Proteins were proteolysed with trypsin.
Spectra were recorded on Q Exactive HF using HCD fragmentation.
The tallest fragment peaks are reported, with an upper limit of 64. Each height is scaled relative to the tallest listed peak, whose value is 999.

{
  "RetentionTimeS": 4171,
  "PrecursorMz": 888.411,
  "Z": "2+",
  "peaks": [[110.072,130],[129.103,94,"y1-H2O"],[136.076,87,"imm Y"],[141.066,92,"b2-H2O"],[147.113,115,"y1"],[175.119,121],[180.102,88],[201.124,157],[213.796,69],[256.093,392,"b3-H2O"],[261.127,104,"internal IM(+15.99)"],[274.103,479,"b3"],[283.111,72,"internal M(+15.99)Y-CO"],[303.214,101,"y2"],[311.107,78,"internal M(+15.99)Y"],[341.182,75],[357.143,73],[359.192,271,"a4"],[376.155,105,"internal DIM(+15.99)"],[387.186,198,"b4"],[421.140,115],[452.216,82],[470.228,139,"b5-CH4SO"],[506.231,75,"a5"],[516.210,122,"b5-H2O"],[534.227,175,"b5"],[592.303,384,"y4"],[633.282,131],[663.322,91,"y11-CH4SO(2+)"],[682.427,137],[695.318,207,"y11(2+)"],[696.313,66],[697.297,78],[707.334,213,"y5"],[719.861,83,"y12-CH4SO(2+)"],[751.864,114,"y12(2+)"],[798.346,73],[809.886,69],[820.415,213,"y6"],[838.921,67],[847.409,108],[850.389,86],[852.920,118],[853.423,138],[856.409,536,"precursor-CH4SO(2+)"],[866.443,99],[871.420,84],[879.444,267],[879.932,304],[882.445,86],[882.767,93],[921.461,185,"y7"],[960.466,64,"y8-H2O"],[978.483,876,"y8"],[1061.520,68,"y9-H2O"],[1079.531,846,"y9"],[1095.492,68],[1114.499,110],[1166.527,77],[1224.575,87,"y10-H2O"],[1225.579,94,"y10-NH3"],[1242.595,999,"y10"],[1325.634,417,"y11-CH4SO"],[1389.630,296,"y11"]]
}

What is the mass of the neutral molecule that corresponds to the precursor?
Neutral mass = 2 × (m/z − 1.00728) = 1774.807 Da.

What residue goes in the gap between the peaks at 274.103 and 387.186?
The match is leucine or isoleucine (L/I): gap 113.083, residue mass 113.084.

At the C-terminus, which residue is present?
K, lysine.

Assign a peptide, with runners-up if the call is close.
{"GTDIM(+15.99)YTGTLDCWRK": "99%"}

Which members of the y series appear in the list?
y1, y2, y4, y5, y6, y7, y8, y9, y10, y11 and y12.

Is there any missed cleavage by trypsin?
Cleavage was missed after R14, for a total of 1.

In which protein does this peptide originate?
ADP/ATP translocase 2 (Slc25a5, P51881), residues 246 to 260.